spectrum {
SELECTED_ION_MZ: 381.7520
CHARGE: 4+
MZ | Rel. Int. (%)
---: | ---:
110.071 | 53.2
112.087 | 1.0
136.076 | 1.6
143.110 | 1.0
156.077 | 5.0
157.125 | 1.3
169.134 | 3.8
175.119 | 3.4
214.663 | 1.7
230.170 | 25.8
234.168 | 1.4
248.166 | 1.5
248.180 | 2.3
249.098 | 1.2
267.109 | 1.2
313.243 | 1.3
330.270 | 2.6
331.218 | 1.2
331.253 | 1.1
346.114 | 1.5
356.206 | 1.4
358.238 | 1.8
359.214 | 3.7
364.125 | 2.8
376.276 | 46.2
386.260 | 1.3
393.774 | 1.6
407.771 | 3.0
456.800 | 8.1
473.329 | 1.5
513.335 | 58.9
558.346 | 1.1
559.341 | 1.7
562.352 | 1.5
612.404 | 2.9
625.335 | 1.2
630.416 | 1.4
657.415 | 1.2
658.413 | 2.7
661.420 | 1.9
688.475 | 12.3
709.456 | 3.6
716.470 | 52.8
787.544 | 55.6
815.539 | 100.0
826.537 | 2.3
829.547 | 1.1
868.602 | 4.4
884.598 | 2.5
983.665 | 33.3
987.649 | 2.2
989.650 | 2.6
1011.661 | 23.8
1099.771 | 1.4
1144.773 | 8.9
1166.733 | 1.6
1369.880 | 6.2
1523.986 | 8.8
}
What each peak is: 376.276 -> y_1+ +K(+229.16); 513.335 -> y_2+ +H; 612.404 -> y_3+ +V; 709.456 -> y_4+ +P; 359.214 -> b_1+ +(+229.16)-E; 716.470 -> b_2+ +K(+229.16); 815.539 -> b_3+ +V; 456.800 -> b_4++ +P; 1011.661 -> b_5+ +V; 331.218 -> a_1+; 688.475 -> a_2+; 787.544 -> a_3+; 983.665 -> a_5+; 1523.986 -> precursor+; 110.071 -> immonium H; 230.170 -> whole tag
Suggested sequence: (+229.16)-EK(+229.16)VPVHK(+229.16)
Assignment confidence: confident, 99%
Chemical formula: C62[13C]12H125N14[15N]3O16 | Share of listed intensity explained: 84% | Bonds covered: 6 of 6 | Protein: Peroxisomal carnitine O-octanoyltransferase (CROT, Q9UKG9) | Position in protein: 142-148 | Precursor neutral mass: 1522.979 Da | Order not fixed by the main ion series: none

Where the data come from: The sample analysed here came from Homo sapiens. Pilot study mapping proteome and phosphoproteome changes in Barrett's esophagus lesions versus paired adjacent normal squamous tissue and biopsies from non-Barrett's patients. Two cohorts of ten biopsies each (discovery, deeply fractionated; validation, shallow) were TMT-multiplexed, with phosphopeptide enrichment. The sample: material: esophageal biopsy; multiplexed: Barrett's esophagus, paired adjacent normal and non-Barrett's control biopsies. Digestion of the proteins employed trypsin. The instrument used was Q Exactive HF-X. The software merged each recognised isotope cluster into one peak at charge 1.